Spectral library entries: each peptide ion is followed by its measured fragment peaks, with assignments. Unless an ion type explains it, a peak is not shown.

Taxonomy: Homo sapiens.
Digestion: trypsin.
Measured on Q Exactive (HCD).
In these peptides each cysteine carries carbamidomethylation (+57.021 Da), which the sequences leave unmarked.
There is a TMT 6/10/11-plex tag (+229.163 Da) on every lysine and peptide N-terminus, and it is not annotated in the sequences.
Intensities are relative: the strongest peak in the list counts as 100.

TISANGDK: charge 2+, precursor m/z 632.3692
230.170[100] [intact tag]
303.223[13] [a1]
331.218[49] [b1]
376.275[57] [y1]
416.306[4] [a2]
444.302[29] [b2]
491.302[5] [y2]
531.335[19] [b3]
548.324[10] [y3]
602.371[14] [b4]
623.365[11] [precursor-H2O 2+]
623.858[13] [precursor-NH3 2+]
662.364[19] [y4]
716.414[16] [b5]
733.406[13] [y5]
773.432[4] [b6]
820.435[32] [y6]
888.464[35] [b7]
933.523[21] [y7]
Certainty: near certain

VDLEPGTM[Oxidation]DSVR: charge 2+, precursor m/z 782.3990
158.092[3] [y1-NH3]
175.119[21] [y1]
230.170[46] [intact tag]
274.187[5] [y2]
301.243[18] [a1]
329.238[14] [b1]
361.219[39] [y3]
444.265[53] [b2]
476.244[5] [y4]
557.348[18] [b3]
658.397[14] [a4]
686.392[58] [b4]
750.398[100] [precursor-CH4SO 2+]
814.404[41] [y8-CH4SO]
840.465[3] [b6]
943.447[3] [y9-CH4SO]
1056.529[21] [y10-CH4SO]
1139.576[8] [b9-CH4SO]
1171.557[10] [y11-CH4SO]
Certainty: very likely
Could also be: VDLEP[Oxidation]GTMDSVR, long shot